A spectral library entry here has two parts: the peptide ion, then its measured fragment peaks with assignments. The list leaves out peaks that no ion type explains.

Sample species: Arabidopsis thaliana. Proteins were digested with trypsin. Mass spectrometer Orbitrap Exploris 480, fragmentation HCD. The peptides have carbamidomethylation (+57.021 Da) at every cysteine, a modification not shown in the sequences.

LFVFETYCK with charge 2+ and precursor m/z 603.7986
[120.079, 100] [imm(F)]
[129.100, 25] [y(1)-H2O]
[136.074, 12] [imm(Y)]
[147.111, 14] [y(1)]
[219.147, 15] [int. FV-CO]
[233.162, 88] [a(2)]
[247.140, 13] [int. FV]
[261.158, 51] [b(2)]
[307.140, 37] [y(2)]
[571.244, 17] [y(4)]
[700.280, 20] [y(5)]
[847.355, 42] [y(6)]
[946.415, 37] [y(7)]
Probability correct: 99%